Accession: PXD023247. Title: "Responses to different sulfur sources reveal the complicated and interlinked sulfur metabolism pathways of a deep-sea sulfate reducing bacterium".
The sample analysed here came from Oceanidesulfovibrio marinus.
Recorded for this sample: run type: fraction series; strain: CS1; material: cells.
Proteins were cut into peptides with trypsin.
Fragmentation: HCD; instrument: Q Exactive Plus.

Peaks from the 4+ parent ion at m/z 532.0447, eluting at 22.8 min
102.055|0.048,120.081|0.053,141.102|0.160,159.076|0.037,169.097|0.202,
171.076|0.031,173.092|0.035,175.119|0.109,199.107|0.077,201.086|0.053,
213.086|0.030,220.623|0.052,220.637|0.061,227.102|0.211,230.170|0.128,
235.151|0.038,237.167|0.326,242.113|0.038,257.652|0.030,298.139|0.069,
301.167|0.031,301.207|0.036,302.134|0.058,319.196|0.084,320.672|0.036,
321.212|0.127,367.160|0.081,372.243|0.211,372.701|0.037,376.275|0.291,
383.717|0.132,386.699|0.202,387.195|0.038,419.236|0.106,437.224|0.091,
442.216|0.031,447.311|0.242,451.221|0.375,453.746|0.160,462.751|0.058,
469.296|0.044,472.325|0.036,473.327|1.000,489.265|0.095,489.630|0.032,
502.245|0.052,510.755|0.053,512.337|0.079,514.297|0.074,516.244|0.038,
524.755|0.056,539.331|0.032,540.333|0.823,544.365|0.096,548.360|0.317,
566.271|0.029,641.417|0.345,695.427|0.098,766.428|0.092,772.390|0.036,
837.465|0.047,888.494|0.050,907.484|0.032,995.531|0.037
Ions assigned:
- 376.28: y1
- 473.33: y2
- 237.17: y2++
- 544.37: y3
- 641.42: y4
- 321.21: y4++
- 301.21: b1
- 372.24: b2
- 469.30: b3
- 540.33: b4
- 766.43: b6
- 837.47: b7
- 995.53: b9
- 512.34: a4
- 141.10: internal-AP-CO
- 159.08: internal-AS
- 169.10: internal-AP
- 173.09: internal-TA
- 199.11: internal-TP
- 201.09: internal-EA
- 227.10: internal-PE
- 298.14: internal-APE
- 302.13: internal-TAE
- 102.06: imm(E)
- 230.17: intact tag
Peptide: [TMT6plex]-AAPAPEASASTAETPAPK[TMT6plex]
ID confidence: secure, 99%
Modifications: a TMT 6/10/11-plex tag on the N-terminus and a TMT 6/10/11-plex tag on K18; Error: +1.3 ppm; Backbone bonds with an ion: 11 of 17; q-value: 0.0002; From protein: Small ribosomal subunit protein uS2 (rpsB, A0A6P1ZKW0); Taxon: Oceanidesulfovibrio marinus; Observed mass: 2124.150 Da; Residues whose order the peaks leave open: P5-E6, S8-A9, S10-T14